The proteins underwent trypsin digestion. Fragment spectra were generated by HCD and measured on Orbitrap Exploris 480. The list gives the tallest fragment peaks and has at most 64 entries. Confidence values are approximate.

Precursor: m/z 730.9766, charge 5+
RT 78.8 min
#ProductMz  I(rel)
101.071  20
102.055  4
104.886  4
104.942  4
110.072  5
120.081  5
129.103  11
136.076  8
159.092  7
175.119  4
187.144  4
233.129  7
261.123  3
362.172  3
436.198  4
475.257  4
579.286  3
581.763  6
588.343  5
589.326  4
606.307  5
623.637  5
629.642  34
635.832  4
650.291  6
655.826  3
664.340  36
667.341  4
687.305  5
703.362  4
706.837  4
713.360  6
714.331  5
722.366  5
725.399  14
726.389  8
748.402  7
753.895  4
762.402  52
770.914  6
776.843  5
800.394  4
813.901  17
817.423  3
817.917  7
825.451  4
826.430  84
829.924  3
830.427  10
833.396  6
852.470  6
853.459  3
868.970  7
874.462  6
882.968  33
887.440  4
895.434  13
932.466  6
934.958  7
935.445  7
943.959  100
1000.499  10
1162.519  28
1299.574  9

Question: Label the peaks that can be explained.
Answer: 175.119: y(1) +R; 436.198: y(3) +TC[+57.0215]; 606.307: y(5) +GL; 1162.519: y(10); 581.763: y(10)²⁺; 1299.574: y(11) +H; 650.291: y(11)²⁺; 706.837: y(12)²⁺ +L; 813.901: y(14)²⁺ +TL; 895.434: y(15)²⁺ +Y; 943.959: y(16)²⁺ +P; 629.642: y(16)³⁺; 1000.499: y(17)²⁺ +L; 667.341: y(17)³⁺; 687.305: b(6); 800.394: b(7) +L; 579.286: b(10)²⁺ +SNR; 635.832: b(11)²⁺ +L; 664.340: b(12)²⁺ +G; 762.402: b(14)²⁺ +PV; 826.430: b(15)²⁺ +Q; 882.968: b(16)²⁺ +L; 934.958: y(16)-H2O²⁺; 935.445: y(16)-NH3²⁺; 655.826: b(12)-NH3²⁺; 753.895: b(14)-NH3²⁺; 817.423: b(15)-H2O²⁺; 817.917: b(15)-NH3²⁺; 874.462: b(16)-NH3²⁺; 233.129: internal PY-CO; 261.123: internal PY; 362.172: internal PYT; 475.257: internal LPYT; 588.343: internal PYTLL; 725.399: internal PYTLLH; 101.071: immonium Q; 102.055: immonium E; 110.072: immonium H; 136.076: immonium Y

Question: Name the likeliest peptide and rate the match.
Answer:
1. KNNDQSLSNRLGPVQLPYTLLHPNSEEGLTC[+57.0215]R 99%

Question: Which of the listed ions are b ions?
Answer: b6, b7, b10, b11, b12, b14, b15 and b16.

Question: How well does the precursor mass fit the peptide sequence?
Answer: m/z calculated: 730.9727. Resulting error: +5.3 ppm.